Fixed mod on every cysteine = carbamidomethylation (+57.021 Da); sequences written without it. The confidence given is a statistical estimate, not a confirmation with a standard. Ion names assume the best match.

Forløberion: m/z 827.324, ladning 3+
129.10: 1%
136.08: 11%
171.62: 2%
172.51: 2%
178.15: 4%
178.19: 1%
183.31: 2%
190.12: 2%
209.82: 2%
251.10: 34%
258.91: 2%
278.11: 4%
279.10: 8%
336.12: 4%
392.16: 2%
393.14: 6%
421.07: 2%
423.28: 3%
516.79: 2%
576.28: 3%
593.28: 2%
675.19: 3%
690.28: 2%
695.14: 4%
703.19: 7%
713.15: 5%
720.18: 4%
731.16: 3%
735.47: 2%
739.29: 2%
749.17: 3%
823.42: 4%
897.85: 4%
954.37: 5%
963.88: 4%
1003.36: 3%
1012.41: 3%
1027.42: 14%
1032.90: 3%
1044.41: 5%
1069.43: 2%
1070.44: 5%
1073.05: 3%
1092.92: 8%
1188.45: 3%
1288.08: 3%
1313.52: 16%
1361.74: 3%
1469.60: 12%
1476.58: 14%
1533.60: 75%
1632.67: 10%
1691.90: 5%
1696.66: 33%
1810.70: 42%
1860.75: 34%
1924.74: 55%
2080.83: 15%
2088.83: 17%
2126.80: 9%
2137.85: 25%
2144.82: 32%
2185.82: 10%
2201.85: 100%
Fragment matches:
y(4)	593.28
y(8)	1027.42
y(11)	1313.52
y(12)	1476.58
y(13)	1533.60
y(14)	1696.66
y(15)	1810.70
y(16)	1924.74
y(17)++	1044.41
y(18)	2144.82
y(19)	2201.85
b(2)	279.10
b(3)	336.12
b(4)	393.14
y(13)-CH4SO	1469.60
y(14)-CH4SO	1632.67
y(16)-CH4SO	1860.75
y(16)-NH3++	954.37
y(17)-CH4SO++	1012.41
y(18)-CH4SO	2080.83
y(18)-H2O	2126.80
y(19)-CH4SO	2137.85
y(19)-NH3++	1092.92
a(2)	251.10
YN internal	278.11
YNN internal	392.16
Y immonium	136.08
Proposed peptides:
- DYGGYNNYGYGNDGFDDRM(ox)RD (prob. 99%)
Calculated mass: 2478.9407 Da; Bonds covered: 11 of 20; Neutral mass: 2478.950 Da

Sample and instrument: Source species: Homo sapiens. Sample conditions: strain: Jurkat; material: cells; health: T-cell acute lymphoblastic leukemia; treatment: lysis with sodium deoxycholate; dose: 0.25% (w/v); extract: HLA class I immunoprecipitation (W6/32); fraction: pooled even fractions. Which protease was used? None; the peptides were measured undigested. Spectra were acquired on Orbitrap Fusion Lumos.